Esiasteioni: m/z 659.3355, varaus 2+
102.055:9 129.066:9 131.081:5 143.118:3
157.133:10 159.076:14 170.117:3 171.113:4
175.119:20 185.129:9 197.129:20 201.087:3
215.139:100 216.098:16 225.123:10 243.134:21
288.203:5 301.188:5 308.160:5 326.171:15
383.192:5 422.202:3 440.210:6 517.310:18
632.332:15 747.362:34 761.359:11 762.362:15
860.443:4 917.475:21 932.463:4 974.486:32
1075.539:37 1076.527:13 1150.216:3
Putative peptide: EITGGLDDTQLR (confident)
Modified residues: none
Formula: C54H92N16O22
Calculated monoisotopic mass: 1316.6572 Da
Error: -0.6 ppm
Share of listed intensity explained: 77%
Backbone bonds with an ion: 9 of 11
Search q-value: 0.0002
Protein: Protein YhgF (yhgF, P46837)
Residues: 43-54
Interpreted peaks:
102.055:9 [a1] 129.066:9 [n/a] 131.081:5 [internal-TG-CO] 143.118:3 [internal-GL-CO]
157.133:10 [n/a] 159.076:14 [internal-TG] 170.117:3 [n/a] 171.113:4 [internal-GL]
175.119:20 [y1] 185.129:9 [n/a] 197.129:20 [n/a] 201.087:3 [n/a]
215.139:100 [a2] 216.098:16 [internal-TGG] 225.123:10 [b2-H2O] 243.134:21 [b2]
288.203:5 [y2] 301.188:5 [n/a] 308.160:5 [n/a] 326.171:15 [b3-H2O]
383.192:5 [b4-H2O] 422.202:3 [n/a] 440.210:6 [b5-H2O] 517.310:18 [y4]
632.332:15 [y5] 747.362:34 [y6] 761.359:11 [n/a] 762.362:15 [n/a]
860.443:4 [y7] 917.475:21 [y8] 932.463:4 [n/a] 974.486:32 [y9]
1075.539:37 [y10] 1076.527:13 [n/a] 1150.216:3 [n/a]

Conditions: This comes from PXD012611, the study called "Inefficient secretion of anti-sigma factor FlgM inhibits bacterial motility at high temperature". Sample origin: Escherichia coli. Conditions of this sample: run type: fraction series; material: cells; pool: peptides of all growth temperatures (37°C and 42°C); extract: high pH reversed-phase peptide fraction. Digestion: trypsin. The instrument in this experiment was Q Exactive.